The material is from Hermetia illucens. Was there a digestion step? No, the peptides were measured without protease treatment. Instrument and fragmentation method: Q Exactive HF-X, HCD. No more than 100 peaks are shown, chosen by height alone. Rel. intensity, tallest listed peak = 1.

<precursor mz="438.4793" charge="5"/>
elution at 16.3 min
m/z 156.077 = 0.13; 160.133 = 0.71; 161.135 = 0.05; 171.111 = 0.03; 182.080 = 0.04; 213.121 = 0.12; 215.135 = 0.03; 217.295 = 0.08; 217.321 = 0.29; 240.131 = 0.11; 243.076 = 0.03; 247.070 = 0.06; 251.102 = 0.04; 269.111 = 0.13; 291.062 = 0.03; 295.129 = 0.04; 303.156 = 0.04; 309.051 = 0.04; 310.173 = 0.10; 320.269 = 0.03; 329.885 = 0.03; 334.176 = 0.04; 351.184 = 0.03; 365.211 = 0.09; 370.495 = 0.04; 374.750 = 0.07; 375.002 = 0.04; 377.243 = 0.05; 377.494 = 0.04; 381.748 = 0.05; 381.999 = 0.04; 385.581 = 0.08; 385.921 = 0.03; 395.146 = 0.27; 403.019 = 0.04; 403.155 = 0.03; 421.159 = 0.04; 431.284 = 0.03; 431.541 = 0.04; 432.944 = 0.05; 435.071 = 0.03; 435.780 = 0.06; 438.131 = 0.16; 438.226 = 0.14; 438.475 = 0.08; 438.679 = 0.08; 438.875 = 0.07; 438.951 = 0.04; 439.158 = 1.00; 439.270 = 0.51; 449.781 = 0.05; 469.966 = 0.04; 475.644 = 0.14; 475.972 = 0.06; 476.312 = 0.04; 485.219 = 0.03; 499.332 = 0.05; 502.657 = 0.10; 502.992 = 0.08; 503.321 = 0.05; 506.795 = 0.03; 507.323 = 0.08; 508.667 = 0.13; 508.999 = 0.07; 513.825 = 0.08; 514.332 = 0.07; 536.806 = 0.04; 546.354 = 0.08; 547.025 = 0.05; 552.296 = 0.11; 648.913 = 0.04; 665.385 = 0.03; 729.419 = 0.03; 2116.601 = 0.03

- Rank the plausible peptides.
  GRVRTKTVKKAAKVIIEKY (0.99)

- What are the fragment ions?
  182.080 (y1), 310.173 (y2), 552.296 (y4), 665.385 (y5), 449.781 (b8++), 513.825 (b9++), 385.581 (b10+++), 648.913 (b12++), 432.944 (b12+++), 475.644 (b13+++), 508.667 (b14+++), 546.354 (b15+++), 435.071 (parent-NH3^5), 438.475 (parent^5), 438.679 (parent^5 iso1), 438.875 (parent^5 iso2), 508.999 (b14+++ iso1), 514.332 (b9++ iso1)

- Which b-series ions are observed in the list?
  b8, b9, b10, b12, b13, b14 and b15.

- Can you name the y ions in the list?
  y1, y2, y4 and y5.

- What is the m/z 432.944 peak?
  m/z 432.944 represents b12+++, namely the first 12 residues (GRVRTKTVKKAA), charge 3+.

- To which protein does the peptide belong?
  Small ribosomal subunit protein eS17 (HERILL_LOCUS5389, A0A7R8YRD0), residues 2 to 20.